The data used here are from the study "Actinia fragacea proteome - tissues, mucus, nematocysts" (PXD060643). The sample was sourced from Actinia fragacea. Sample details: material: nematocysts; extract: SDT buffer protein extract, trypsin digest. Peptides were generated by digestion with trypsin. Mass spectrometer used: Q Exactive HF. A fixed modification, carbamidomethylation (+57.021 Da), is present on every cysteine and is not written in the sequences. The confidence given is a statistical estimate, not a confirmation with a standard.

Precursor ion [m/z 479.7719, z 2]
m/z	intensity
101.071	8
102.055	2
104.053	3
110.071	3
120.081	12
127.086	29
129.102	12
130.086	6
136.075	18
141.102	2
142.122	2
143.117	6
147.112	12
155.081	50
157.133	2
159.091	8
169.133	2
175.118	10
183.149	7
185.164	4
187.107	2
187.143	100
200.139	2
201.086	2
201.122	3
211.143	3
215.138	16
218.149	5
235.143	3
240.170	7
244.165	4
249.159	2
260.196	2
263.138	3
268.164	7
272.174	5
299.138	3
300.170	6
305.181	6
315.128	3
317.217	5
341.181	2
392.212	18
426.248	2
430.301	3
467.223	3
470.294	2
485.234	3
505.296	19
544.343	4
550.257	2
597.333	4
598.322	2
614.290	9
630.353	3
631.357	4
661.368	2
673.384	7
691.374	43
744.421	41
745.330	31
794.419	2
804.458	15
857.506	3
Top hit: GPIWLSSAK, very strong, 99%
Chemical formula: C45H71N11O12
Precursor error: +0.9 ppm
Cleavages seen: 7 of 8
Precursor neutral mass: 957.529 Da
Order not fixed by the main ion series: G1-P2
Explained peaks: 127.09 (a2), 129.10 (y1-H2O), 130.09 (y1-NH3), 147.11 (y1), 155.08 (b2), 159.09 (imm(W)), 200.14 (y2-H2O), 201.12 (y2-NH3), 218.15 (y2), 240.17 (a3), 268.16 (b3), 305.18 (y3), 392.21 (y4), 505.30 (y5), 597.33 (internal PIWLS), 691.37 (y6), 794.42 (b8-H2O), 804.46 (y7)
Looks chimeric with: TLAENLGLK [z=2] - 215.14 (b2), 260.20 (y2), 317.22 (y3), 430.30 (y4), 544.34 (y5), 673.38 (y6), 744.42 (y7), 857.51 (y8)